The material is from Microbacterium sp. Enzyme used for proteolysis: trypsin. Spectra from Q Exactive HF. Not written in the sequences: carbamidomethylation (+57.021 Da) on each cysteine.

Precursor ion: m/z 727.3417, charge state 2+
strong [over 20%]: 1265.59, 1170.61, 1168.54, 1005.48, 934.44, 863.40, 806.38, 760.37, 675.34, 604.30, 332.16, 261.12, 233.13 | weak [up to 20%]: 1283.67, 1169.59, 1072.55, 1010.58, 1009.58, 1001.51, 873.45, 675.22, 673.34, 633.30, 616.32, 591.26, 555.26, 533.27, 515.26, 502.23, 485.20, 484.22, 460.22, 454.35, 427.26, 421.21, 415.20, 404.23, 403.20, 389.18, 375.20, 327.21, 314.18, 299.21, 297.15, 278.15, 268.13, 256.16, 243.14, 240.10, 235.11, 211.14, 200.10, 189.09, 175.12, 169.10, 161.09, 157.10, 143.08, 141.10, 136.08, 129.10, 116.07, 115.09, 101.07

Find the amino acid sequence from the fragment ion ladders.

Given a precursor m/z of 727.3417 and a charge of 2+, the neutral mass equals 1452.669 Da.

y-ion series, C-terminus onward, starting at 19.018 (water plus a proton):
y1 175.12: +156.10 = R
y? 404.23: +229.11 = a mass that would fit Q + T
y? 533.27: +129.04 = E
y? 604.30: +71.03 = A
y? 675.34: +71.04 = A
y? 806.38: +131.04 = M
y? 863.40: +57.02 = G
y? 934.44: +71.04 = A
y? 1005.48: +71.04 = A
y? 1168.54: +163.06 = Y
y? 1265.59: +97.05 = P
MH+ exceeds the last y ion by 188.09, corresponding to a mass that would fit S + T

From these steps alone: {188.09}PYAAGMAAE{229.11}R.

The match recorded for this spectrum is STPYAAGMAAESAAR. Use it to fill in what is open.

188.09: ST, 188.080 by calculation
229.11: SAA, 229.106 by calculation
Calculated mass 1452.667 Da; observed 1452.669 Da.

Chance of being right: 99%
Peaks accounted for: y1+ = 175.12, y4+ = 404.23, y5+ = 533.27, y6+ = 604.30, y7+ = 675.34, y8+ = 806.38, y9+ = 863.40, y10+ = 934.44, y11+ = 1005.48, y12+ = 1168.54, y13+ = 1265.59, y13++ = 633.30, b2+ = 189.09, y5-H2O+ = 515.26, b3-H2O+ = 268.13, b5-H2O+ = 502.23, a2+ = 161.09, internal-AA-CO = 115.09, internal-AA = 143.08, internal-AAG = 200.10, internal-PY-CO = 233.13, internal-YA = 235.11, internal-PY = 261.12, internal-PYA = 332.16, internal-PYAA = 403.20, internal-PYAAG = 460.22, internal-PYAAGM = 591.26, imm. Y = 136.08